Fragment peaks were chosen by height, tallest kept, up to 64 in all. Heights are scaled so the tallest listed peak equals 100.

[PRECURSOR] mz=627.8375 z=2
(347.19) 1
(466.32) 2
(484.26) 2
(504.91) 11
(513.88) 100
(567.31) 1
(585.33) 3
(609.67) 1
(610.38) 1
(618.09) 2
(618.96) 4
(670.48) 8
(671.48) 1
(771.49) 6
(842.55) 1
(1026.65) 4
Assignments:
y10^2 513.88
y10-H2O^2 504.91
y6 670.48
y7 771.49
p-H2O^2 618.96
y10 1026.65
b6 585.33
b5 484.26
b5-H2O 466.32
y3 347.19
b6-H2O 567.31
y6+i 671.48
Shortlist:
  DIPSATPIIN[+0.9840]GR [0.85]
Modifications: deamidation on N10; Formula: C54H91N15O19; Calculated mass: 1253.6616 Da; Share of listed intensity explained: 96%; Bond coverage: 4 of 11; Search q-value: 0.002

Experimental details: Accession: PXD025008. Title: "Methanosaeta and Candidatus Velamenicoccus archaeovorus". Sample details: run type: fraction series; organism: Methanosaeta and Candidatus Velamenicoccus archaeovorus (enrichment culture); material: cells; medium: methanogenic medium with limonene as carbon source; extract: 10 000 S pellet (10kS cells); fraction: gel slice 04. Protease for the digest: trypsin. Fragmentation: CID; instrument: LTQ Orbitrap Velos. Low-resolution MS/MS; allow 0.5 m/z on fragment masses.